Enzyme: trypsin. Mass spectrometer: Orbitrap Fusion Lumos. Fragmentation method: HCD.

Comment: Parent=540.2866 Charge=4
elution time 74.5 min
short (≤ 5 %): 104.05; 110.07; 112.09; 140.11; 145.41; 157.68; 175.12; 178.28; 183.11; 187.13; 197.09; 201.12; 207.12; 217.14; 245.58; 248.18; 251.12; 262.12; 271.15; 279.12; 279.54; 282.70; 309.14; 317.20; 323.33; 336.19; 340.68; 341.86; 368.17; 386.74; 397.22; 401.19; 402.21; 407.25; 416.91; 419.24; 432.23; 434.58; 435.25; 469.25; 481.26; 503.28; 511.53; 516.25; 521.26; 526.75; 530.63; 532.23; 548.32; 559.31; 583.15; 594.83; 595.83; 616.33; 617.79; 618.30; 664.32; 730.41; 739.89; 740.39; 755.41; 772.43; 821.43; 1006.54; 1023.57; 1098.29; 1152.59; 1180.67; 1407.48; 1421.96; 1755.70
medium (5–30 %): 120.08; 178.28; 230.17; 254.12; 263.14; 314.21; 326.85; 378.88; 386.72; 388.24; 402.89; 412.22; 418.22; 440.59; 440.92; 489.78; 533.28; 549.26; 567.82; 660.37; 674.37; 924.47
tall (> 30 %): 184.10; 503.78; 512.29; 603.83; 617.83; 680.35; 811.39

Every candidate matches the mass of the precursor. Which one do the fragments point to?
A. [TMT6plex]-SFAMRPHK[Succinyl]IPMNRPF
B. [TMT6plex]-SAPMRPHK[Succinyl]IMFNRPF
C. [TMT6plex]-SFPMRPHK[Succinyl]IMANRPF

Choice B ([TMT6plex]-SAPMRPHK[Succinyl]IMFNRPF).

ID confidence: 90%
Identified fragments: y2 at 263.14, y3 at 419.24, y4 at 533.28, y5 at 680.35, y5++ at 340.68, y6 at 811.39, y7 at 924.47, y8 at 1152.59, b1 at 317.20, b2 at 388.24, b4 at 616.33, b5 at 772.43, b5++ at 386.72, b6++ at 435.25, b7 at 1006.54, b7++ at 503.78, b7+++ at 336.19, b8++ at 617.83, b8+++ at 412.22, b9++ at 674.37, b10++ at 739.89, y3-NH3 at 402.21, y4-NH3 at 516.25, b5-NH3 at 755.41, int MF-CO at 251.12, int FN at 262.12, int NR at 271.15, int MF at 279.12, int FNR at 418.22, int MFNR at 549.26, imm(M) at 104.05, imm(H) at 110.07, imm(R-NH3) at 112.09, imm(F) at 120.08, whole tag at 230.17, b10++ 13C at 740.39